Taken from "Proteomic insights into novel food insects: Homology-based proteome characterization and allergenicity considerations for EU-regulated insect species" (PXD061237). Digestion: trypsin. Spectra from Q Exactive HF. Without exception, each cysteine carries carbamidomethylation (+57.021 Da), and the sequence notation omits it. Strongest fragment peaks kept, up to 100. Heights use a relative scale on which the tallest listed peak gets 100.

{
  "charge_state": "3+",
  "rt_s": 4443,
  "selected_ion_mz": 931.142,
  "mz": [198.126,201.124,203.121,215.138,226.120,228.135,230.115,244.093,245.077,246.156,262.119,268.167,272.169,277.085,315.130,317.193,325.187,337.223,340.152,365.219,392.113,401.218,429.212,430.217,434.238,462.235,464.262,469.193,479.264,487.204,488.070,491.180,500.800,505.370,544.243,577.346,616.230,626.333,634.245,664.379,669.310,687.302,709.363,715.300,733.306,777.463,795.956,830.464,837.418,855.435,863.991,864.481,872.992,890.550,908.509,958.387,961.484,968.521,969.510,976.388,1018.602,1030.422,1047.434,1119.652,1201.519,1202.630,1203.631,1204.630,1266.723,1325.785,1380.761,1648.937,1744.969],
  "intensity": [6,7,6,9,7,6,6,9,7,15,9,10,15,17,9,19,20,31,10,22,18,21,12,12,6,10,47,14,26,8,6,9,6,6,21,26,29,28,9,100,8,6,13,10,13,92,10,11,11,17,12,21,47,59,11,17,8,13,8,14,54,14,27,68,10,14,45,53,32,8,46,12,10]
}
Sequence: ELDEM[Oxidation]VNEAPGPINFTQLLSLFAAR
Probability correct: 0.99
PTMs: oxidation on M5 | Chemical formula: C124H195N31O40S | Calculated monoisotopic mass: 2790.3898 Da | Matched intensity: 73% | Cleavages seen: 17 of 24 | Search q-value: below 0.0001 | Order taken from the database: E1-E4, N7-E8, P10-G11, P12-I13, A24-R25
Fragment matches: int(LS) = 201.124 | a2 = 215.138 | int(APG) = 226.120 | int(IN) = 228.135 | int(TQ) = 230.115 | int(NE) = 244.093 | int(DE) = 245.077 | y2 = 246.156 | int(NF) = 262.119 | int(GPI) = 268.167 | int(EM[Oxidation]) = 277.085 | int(NEA) = 315.130 | y3 = 317.193 | int(PIN) = 325.187 | b3-H2O = 340.152 | int(PGPI) = 365.219 | int(DEM[Oxidation]) = 392.113 | y4 = 464.262 | b4-H2O = 469.193 | int(PGPIN) = 479.264 | b4 = 487.204 | int(DEM[Oxidation]V) = 491.180 | y9-H2O^2 = 500.800 | y5 = 577.346 | b5-H2O = 616.230 | int(PGPINF) = 626.333 | b5 = 634.245 | y6 = 664.379 | b6-CH4SO = 669.310 | b6-H2O = 715.300 | b6 = 733.306 | y7 = 777.463 | y14^2 = 795.956 | y16-H2O^2 = 863.991 | y16-NH3^2 = 864.481 | y16^2 = 872.992 | y8 = 890.550 | y17^2 = 908.509 | b8-H2O = 958.387 | b8 = 976.388 | y9 = 1018.602 | b9 = 1047.434 | y10 = 1119.652 | y11 = 1266.723 | y12 = 1380.761 | y16 = 1744.969